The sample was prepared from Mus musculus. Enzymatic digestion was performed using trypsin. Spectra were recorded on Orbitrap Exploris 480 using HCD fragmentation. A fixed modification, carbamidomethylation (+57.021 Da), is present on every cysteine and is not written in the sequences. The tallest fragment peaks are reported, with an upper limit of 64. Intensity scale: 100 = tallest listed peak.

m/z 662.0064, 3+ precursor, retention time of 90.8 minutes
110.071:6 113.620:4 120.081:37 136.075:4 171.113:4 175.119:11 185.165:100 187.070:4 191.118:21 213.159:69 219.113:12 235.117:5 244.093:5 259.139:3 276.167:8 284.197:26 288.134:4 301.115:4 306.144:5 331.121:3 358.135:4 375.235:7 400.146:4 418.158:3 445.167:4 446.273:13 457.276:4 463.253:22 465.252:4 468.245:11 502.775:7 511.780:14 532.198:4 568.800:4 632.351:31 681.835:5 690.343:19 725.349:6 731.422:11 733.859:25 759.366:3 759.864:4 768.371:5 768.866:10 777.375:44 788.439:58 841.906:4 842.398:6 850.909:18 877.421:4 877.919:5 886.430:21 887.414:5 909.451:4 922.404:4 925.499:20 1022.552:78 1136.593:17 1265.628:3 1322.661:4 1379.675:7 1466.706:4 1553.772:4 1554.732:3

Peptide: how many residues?
Residues: 19.

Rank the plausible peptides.
1) LVAFSSGGENPHGVWAVTR [99%]

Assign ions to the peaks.
y1 at 175.119; y2 at 276.167; y3 at 375.235; y4 at 446.273; y5 at 632.351; y6 at 731.422; y7 at 788.439; y8 at 925.499; y8^2+ at 463.253; y9 at 1022.552; y9^2+ at 511.780; y10 at 1136.593; y10^2+ at 568.800; y11 at 1265.628; y12 at 1322.661; y13 at 1379.675; y13^2+ at 690.343; y14 at 1466.706; y14^2+ at 733.859; y15^2+ at 777.375; y16^2+ at 850.909; y17^2+ at 886.430; b2 at 213.159; b3 at 284.197; y2-NH3 at 259.139; y9-H2O^2+ at 502.775; y13-NH3^2+ at 681.835; y14-NH3^2+ at 725.349; y15-H2O^2+ at 768.371; y15-NH3^2+ at 768.866; y16-H2O^2+ at 841.906; y16-NH3^2+ at 842.398; y17-H2O^2+ at 877.421; y17-NH3^2+ at 877.919; a2 at 185.165; internal VA at 171.113; internal GE at 187.070; internal AF-CO at 191.118; internal AF at 219.113; internal PH at 235.117; internal EN at 244.093; internal AFS-H2O at 288.134; internal GEN at 301.115; internal AFS at 306.144; internal GGEN at 358.135; immonium H at 110.071; immonium F at 120.081

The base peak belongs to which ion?
m/z 185.165 is labelled a2, which refers to the first 2 residues (LV), charge 1+, minus CO.